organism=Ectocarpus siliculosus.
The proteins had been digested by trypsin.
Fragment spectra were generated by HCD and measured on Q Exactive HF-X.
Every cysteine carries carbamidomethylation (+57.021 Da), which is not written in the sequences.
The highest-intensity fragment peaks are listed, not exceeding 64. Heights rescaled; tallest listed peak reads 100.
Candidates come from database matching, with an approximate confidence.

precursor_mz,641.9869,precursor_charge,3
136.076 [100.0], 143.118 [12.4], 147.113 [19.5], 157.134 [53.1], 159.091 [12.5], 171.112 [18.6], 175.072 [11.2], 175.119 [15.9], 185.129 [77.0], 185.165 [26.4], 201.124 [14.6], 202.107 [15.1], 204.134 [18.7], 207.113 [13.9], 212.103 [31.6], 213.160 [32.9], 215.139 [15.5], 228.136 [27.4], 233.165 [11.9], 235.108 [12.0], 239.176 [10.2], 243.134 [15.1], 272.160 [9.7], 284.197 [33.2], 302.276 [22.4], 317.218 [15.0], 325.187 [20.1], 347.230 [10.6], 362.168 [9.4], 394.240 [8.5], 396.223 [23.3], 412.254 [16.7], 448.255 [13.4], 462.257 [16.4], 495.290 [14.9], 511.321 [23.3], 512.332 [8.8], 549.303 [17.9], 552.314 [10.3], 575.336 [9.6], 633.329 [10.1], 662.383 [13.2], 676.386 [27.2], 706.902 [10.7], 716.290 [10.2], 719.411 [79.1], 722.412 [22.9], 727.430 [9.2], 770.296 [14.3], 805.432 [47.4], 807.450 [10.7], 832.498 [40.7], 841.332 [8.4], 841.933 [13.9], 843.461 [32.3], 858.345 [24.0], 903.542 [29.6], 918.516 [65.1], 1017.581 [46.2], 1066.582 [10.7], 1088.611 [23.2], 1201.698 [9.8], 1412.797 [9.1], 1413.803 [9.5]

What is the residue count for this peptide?
Length: 20 residues.

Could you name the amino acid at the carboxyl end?
K, that is, lysine.

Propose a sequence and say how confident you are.
1. DSANAGEAAAYAIGLTMLGK (99%)

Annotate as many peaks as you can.
imm. Y = 136.076 | y(1) = 147.113 | a(2) = 175.072 | y(2) = 204.134 | internal GLT = 272.160 | y(3) = 317.218 | y(4) = 448.255 | y(5) = 549.303 | y(6) = 662.383 | b(8) = 716.290 | y(7) = 719.411 | b(9)-NH3 = 770.296 | y(8) = 832.498 | b(10)-NH3 = 841.332 | b(10) = 858.345 | y(9) = 903.542 | y(10) = 1066.582
Probable co-eluting peptide: ALVAGVPNLAVLETLDTVK [z=3] - b(2) = 185.129 | b(3) = 284.197 | y(3) = 347.230 | b(5) = 412.254 | y(4) = 462.257 | b(6) = 511.321 | y(5) = 575.336 | y(6) = 676.386 | y(7) = 805.432 | y(8) = 918.516 | y(9) = 1017.581 | y(10) = 1088.611 | y(11) = 1201.698 | y(13) = 1412.797